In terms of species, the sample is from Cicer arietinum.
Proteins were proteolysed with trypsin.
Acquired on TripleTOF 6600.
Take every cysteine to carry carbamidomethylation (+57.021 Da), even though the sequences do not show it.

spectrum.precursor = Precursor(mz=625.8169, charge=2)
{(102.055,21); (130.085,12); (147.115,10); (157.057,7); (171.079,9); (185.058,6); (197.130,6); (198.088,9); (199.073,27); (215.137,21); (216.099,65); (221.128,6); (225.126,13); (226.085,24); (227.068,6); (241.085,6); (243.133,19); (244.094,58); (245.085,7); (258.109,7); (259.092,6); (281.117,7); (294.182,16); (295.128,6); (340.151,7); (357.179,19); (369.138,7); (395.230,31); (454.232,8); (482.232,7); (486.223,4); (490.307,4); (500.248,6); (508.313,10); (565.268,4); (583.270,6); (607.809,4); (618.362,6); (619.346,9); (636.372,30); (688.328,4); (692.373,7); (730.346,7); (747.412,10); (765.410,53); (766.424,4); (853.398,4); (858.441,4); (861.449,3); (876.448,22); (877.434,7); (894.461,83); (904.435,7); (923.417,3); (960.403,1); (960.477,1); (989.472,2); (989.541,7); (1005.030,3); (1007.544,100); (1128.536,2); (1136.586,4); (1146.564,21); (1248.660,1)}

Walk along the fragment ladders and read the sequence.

Neutral mass 1249.619 Da (precursor m/z 625.8169, 2+).

y ions read from the C-terminal end; the starting point is water plus a proton (19.018):
y1 147.115: +128.097 = K
y2 294.182: +147.067 = F
y3 395.230: +101.048 = T
y4 508.313: +113.083 = L/I
y5 636.372: +128.059 = Q
y6 765.410: +129.038 = E
y7 894.461: +129.051 = E
y8 1007.544: +113.083 = L/I
y9 1136.586: +129.042 = E
MH+ - last y ion: 114.04 = N

The b ladder begins at 1.007 (a proton) and is read from the N-terminus:
b2 244.094: +243.087 = a gap that fits D + Q, or E + N, or G + W (order open)
b3 357.179: +113.085 = L/I
b4 486.223: +129.044 = E

The matched peptide reads NELEEQLTFK and has a calculated mass of 1249.619 Da. Telling L from I takes more than these masses.

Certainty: confident
Explained peaks: 1007.544 (y8) | 894.461 (y7) | 216.099 (a2) | 244.094 (b2) | 765.410 (y6) | 395.230 (y3) | 636.372 (y5) | 226.085 (b2-H2O) | 876.448 (y7-H2O) | 102.055 (Imm-E) | 215.137 (int(LT)) | 357.179 (b3) | 243.133 (int(EL)) | 294.182 (y2) | 225.126 (int(EL-H2O)) | 130.085 (y1-NH3) | 147.115 (y1) | 747.412 (y6-H2O) | 508.313 (y4) | 619.346 (y5-NH3) | 989.541 (y8-H2O) | 258.109 (int(EQ)) | 340.151 (b3-NH3) | 877.434 (y7-NH3) | 197.130 (int(LT-H2O)) | 227.068 (b2-NH3) | 241.085 (int(EE-H2O)) | 259.092 (int(EE)) | 618.362 (y5-H2O) | 486.223 (b4) | 490.307 (y4-H2O) | 1136.586 (y9)